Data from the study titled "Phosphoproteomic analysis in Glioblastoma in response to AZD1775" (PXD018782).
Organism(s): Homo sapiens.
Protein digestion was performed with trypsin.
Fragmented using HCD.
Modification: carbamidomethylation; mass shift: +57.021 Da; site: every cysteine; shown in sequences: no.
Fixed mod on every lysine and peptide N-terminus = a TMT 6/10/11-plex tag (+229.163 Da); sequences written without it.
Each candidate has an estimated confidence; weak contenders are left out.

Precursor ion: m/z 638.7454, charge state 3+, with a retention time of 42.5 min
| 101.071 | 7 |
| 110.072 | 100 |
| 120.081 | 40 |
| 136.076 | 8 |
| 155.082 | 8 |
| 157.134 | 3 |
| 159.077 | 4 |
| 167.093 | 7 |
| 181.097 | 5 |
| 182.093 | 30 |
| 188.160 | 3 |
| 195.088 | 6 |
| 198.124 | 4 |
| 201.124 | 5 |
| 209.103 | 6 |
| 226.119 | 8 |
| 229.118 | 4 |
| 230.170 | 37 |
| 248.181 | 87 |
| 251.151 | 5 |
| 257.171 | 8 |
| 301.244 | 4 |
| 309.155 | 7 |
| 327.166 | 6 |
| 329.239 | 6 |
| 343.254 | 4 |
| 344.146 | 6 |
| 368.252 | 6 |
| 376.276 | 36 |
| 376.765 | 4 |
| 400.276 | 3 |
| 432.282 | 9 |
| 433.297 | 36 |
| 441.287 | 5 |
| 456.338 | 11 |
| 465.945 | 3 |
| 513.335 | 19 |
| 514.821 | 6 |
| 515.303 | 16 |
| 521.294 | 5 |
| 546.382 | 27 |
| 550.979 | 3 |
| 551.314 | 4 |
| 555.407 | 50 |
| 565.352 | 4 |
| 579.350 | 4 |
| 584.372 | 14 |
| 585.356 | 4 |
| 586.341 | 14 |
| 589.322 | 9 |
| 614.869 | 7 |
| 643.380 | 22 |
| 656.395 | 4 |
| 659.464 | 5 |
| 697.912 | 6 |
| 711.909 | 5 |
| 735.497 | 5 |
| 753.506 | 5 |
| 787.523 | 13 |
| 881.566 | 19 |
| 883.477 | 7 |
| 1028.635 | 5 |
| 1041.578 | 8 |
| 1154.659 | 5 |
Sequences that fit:
  ILVPTQFVGAIIGK (prob. 50%)
  LLVPTQFVGAIIGK (prob. 50%)
Assigned peaks for the first candidate: 101.071 -> Q immonium, 120.081 -> F immonium, 230.170 -> intact tag, 309.155 -> PTQ-18 internal, 327.166 -> PTQ internal, 343.254 -> b1, 376.276 -> y1, 433.297 -> y2, 456.338 -> b2, 546.382 -> y3, 555.407 -> b3, 659.464 -> y4, 735.497 -> b5-18, 753.506 -> b5, 787.523 -> y6, 881.566 -> b6, 1028.635 -> b7